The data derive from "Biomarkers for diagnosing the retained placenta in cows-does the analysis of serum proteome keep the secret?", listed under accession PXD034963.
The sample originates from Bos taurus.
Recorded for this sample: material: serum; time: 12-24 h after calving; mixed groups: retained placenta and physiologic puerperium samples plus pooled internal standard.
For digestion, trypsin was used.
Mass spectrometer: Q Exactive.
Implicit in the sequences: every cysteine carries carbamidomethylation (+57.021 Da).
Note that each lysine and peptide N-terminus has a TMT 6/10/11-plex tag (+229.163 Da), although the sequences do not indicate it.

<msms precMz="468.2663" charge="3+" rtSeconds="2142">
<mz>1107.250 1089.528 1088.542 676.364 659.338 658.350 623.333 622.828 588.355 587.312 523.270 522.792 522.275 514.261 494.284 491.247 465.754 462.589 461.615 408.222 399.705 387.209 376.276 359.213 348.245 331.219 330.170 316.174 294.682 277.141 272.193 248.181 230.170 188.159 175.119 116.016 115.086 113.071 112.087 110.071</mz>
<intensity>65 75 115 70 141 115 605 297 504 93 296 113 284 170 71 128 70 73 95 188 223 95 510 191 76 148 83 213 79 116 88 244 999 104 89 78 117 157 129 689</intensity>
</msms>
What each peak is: imm. H (110.071); imm. R-NH3 (112.087); cleaved tag (230.170); y3++ (294.682); b3++ (330.170); a1 (331.219); b1 (359.213); y1 (376.276); b4-NH3++ (399.705); b4++ (408.222); parent-NH3+++ (462.589); a2 (494.284); b6++ (514.261); b2 (522.275); y6++ (522.792); y3 (588.355); b3 (659.338)
Interpretation: EYHRPDK [highly likely]
Modified residues: only the fixed ones
Theoretical neutral mass: 1401.7770 Da
Precursor error: +0.0 ppm
Share of listed intensity explained: 57%
Bond coverage: 5 of 6
From protein: Complement component 5 (C5, A0A0F6QMJ3)
Location: 1495-1501
Species: Bos taurus
Specificity: one end was not made by the enzyme
Order not fixed by the main ion series: P5-D6